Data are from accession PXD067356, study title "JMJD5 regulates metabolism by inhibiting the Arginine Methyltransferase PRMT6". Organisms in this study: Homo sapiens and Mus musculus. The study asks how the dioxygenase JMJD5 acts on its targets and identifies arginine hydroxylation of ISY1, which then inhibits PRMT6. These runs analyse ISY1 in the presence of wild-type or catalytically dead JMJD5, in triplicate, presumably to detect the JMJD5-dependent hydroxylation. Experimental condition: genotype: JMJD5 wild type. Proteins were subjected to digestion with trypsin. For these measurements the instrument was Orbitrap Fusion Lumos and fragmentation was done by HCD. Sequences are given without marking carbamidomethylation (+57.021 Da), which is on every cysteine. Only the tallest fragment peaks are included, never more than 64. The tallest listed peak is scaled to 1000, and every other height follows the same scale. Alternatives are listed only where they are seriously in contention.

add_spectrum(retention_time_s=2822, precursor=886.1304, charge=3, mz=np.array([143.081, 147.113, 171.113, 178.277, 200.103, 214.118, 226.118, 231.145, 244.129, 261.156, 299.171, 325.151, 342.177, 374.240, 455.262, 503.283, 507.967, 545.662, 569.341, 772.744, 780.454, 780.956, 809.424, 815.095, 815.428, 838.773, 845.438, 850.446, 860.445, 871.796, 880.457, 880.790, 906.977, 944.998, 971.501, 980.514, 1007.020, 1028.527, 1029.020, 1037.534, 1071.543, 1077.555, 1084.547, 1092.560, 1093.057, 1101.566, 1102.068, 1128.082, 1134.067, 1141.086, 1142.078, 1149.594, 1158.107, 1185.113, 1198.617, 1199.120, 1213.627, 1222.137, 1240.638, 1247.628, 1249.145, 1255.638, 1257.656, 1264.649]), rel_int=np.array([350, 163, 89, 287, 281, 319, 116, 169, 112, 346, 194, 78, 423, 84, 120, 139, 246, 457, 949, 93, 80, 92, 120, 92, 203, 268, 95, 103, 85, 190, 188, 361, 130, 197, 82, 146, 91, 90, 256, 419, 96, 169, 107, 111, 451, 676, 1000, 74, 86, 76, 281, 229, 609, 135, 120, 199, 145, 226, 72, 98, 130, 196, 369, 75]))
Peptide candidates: {"[Carbamyl]-VAQIQNAGLGEFRIRDLNDEINK": "80%", "anything else": "20%"}
Observed mass: 2655.369 Da
Peak annotations: 143.081: b1, 147.113: y1, 171.113: int GL, 200.103: int AQ, 214.118: b2, 244.129: y2-NH3, 261.156: y2, 299.171: int AGLG, 325.151: b3-NH3, 342.177: b3, 374.240: y3, 455.262: b4, 503.283: y4, 815.095: y21+++, 815.428: y21+++ isotope, 838.773: y22+++, 845.438: y7, 880.457: parent-NH3+++, 880.790: parent-NH3+++ isotope, 944.998: y16++, 971.501: y17-H2O++, 980.514: y17++, 1028.527: y18-H2O++, 1029.020: y18-NH3++, 1037.534: y18++, 1077.555: b19++, 1092.560: y19-H2O++, 1093.057: y19-NH3++, 1101.566: y19++, 1102.068: y19++ isotope, 1142.078: b20++, 1149.594: y20-NH3++, 1158.107: y20++, 1198.617: b21++, 1199.120: b21++ isotope, 1213.627: y21-NH3++, 1222.137: y21++, 1249.145: y22-NH3++, 1255.638: b22++, 1257.656: y22++